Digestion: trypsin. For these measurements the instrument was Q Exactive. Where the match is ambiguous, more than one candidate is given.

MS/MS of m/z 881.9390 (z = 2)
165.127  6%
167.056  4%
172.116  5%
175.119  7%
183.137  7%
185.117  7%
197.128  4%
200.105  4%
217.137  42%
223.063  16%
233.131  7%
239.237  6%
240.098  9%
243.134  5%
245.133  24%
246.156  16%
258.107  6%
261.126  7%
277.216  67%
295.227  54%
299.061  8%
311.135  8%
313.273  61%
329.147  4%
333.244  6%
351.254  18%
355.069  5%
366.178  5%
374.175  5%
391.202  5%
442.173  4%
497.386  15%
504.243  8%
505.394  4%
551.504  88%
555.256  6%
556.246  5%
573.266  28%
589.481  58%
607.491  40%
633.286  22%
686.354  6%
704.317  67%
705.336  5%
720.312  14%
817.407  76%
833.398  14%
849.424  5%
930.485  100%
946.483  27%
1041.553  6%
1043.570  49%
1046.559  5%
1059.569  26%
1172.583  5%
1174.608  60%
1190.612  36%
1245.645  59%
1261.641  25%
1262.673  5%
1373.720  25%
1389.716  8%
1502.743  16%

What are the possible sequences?
MLEQAM(ox)ILLAEEEAR
Estimated probability: 99%

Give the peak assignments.
- 930.485: y(8)
- 817.407: y(7)
- 704.317: y(6)
- 1043.570: y(9)
- 217.137: a(2)
- 1190.612: y(10)
- 573.266: b(5)
- 946.483: b(8)
- 1059.569: b(9)
- 1261.641: y(11)
- 245.133: b(2)
- 633.286: y(5)
- 246.156: y(2)
- 833.398: b(7)
- 720.312: b(6)
- 240.098: internal-EQ-18
- 1389.716: y(12)
- 504.243: y(4)
- 311.135: internal-EQA-18
- 233.131: internal-M(ox)I-28
- 261.126: internal-M(ox)I
- 175.119: y(1)
- 1041.553: b(9)-18
- 686.354: y(12)-18(2+)
- 258.107: internal-EQ
- 555.256: b(5)-18
- 1172.583: y(10)-18
- 374.175: b(3)
- 556.246: b(5)-17
- 243.134: internal-LE
- 329.147: internal-EQA
- 200.105: internal-QA

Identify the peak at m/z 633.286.
m/z 633.286 represents y(5), namely the last 5 residues (EEEAR), charge 1+.

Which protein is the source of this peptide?
IP13321p (Dmel\CG15784, Q9W4C1), residues 66 to 80.